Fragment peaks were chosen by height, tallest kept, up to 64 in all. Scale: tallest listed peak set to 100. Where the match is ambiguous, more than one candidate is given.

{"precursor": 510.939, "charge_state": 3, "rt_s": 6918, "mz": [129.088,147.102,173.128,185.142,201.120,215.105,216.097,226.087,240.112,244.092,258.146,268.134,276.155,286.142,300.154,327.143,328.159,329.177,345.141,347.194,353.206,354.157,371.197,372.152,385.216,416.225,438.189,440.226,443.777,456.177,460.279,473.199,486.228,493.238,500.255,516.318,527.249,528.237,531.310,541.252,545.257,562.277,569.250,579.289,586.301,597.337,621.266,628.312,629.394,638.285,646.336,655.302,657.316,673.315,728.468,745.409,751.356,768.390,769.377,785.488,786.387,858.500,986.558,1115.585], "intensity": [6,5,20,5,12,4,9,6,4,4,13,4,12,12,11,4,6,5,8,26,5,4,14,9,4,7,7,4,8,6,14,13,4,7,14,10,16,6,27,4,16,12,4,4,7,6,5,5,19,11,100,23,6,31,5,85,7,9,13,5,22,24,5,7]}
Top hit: SLTNEQIVDAIAEK
Est. probability: 99%
Bonds covered: 10 of 13
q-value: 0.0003
Observed mass: 1529.795 Da
Peak assignments:
173.128 → a2
201.120 → b2
215.105 → int(VD)
216.097 → int(TN)
244.092 → int(NE)
258.146 → y2-H2O
276.155 → y2
286.142 → int(VDA)
300.154 → int(DAI)
329.177 → y3-H2O
345.141 → int(TNE)
347.194 → y3
372.152 → int(NEQ)
460.279 → y4
473.199 → int(TNEQ)
527.249 → b5-H2O
528.237 → b5-NH3
531.310 → y5
545.257 → b5
646.336 → y6
655.302 → b6-H2O
673.315 → b6
745.409 → y7
768.390 → b7-H2O
769.377 → b7-NH3
786.387 → b7
858.500 → y8
986.558 → y9
1115.585 → y10

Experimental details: The proteins were cleaved with trypsin. Analysis was carried out on TripleTOF 5600.